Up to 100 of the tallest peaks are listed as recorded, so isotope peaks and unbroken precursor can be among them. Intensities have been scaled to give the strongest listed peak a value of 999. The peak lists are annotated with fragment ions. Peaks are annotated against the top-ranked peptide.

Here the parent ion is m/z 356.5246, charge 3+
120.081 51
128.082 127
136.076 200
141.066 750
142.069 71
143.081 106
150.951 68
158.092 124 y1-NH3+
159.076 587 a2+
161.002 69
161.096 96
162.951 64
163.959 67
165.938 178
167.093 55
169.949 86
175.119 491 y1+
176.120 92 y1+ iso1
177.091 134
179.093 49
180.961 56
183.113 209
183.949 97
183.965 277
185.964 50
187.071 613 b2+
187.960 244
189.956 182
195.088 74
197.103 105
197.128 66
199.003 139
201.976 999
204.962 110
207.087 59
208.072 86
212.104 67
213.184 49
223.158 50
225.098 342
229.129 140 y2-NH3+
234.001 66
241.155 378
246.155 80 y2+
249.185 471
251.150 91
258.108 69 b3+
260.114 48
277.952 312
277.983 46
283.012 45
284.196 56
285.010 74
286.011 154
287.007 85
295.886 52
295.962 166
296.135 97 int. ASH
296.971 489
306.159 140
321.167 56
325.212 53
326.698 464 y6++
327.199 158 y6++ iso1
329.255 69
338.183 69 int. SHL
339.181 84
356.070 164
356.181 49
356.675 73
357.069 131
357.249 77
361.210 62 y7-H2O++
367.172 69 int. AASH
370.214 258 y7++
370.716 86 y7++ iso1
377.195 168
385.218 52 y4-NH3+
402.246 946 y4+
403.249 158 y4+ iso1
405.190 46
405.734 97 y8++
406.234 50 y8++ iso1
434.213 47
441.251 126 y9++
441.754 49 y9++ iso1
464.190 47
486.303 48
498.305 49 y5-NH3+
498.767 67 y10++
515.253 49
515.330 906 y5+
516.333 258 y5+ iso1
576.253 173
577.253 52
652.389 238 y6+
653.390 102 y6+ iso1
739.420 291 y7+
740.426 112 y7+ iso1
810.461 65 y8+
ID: ADAASHLGVAR (prob. 99%)
PTMs: none
Formula: C44H74N16O15
Monoisotopic mass: 1066.5520 Da
Precursor mass error: +0.0 ppm
Cleavages seen: 9 of 10
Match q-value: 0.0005
Source protein: Phenylalanine--tRNA ligase beta subunit (pheT, A0A918QBQ8)
Location: 174-184
Taxon: Echinicola pacifica
Measured neutral mass: 1066.552 Da
Order taken from the database: G8-V9

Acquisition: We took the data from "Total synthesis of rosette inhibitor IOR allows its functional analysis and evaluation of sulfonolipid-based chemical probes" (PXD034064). The peptides result from digestion with trypsin.